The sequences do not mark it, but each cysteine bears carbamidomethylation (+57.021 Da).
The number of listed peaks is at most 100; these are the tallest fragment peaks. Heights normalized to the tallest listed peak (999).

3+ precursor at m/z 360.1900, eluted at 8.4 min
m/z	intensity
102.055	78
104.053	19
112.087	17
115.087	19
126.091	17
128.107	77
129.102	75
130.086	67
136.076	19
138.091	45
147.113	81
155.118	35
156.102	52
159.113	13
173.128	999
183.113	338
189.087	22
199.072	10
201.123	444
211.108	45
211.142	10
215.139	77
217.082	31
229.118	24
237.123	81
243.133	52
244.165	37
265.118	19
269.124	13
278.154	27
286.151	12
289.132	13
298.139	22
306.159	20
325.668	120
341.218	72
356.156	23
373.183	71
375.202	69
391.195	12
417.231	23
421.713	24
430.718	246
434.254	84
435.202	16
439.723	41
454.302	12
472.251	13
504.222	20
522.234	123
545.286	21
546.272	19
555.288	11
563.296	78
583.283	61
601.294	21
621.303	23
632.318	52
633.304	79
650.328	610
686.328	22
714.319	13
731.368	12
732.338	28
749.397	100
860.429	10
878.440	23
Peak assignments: 147.113 (y(1)), 278.154 (y(2)), 434.254 (y(3)), 563.296 (y(4)), 650.328 (y(5)), 325.668 (y(5) 2+), 749.397 (y(6)), 375.202 (y(6) 2+), 878.440 (y(7)), 439.723 (y(7) 2+), 201.123 (b(2)), 129.102 (y(1)-H2O), 130.086 (y(1)-NH3), 417.231 (y(3)-NH3), 545.286 (y(4)-H2O), 546.272 (y(4)-NH3), 632.318 (y(5)-H2O), 633.304 (y(5)-NH3), 860.429 (y(7)-H2O), 430.718 (y(7)-H2O 2+), 183.113 (b(2)-H2O), 173.128 (a(2)), 189.087 (internal SE-CO), 199.072 (internal SE-H2O), 211.108 (internal EV-H2O), 215.139 (internal LE-CO), 217.082 (internal SE), 229.118 (internal EV), 243.133 (internal LE), 286.151 (internal ER), 373.183 (internal SER), 472.251 (internal VSER), 504.222 (internal SERM), 102.055 (immonium E), 104.053 (immonium M), 112.087 (immonium R-NH3)
Best match: SLEVSERMK (secure)
PTMs: none | Error: -0.6 ppm | Protein match: cAMP-dependent protein kinase type II-alpha regulatory subunit (PRKAR2A, P13861) | Residues: 264-272 | Organism: Homo sapiens | Residues the ladder does not order: S1-L2

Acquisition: Species sampled: Homo sapiens. The sample: method: Q Exactive, LC-MS/MS. The protein sample was treated with trypsin for digestion. Which fragmentation method? HCD.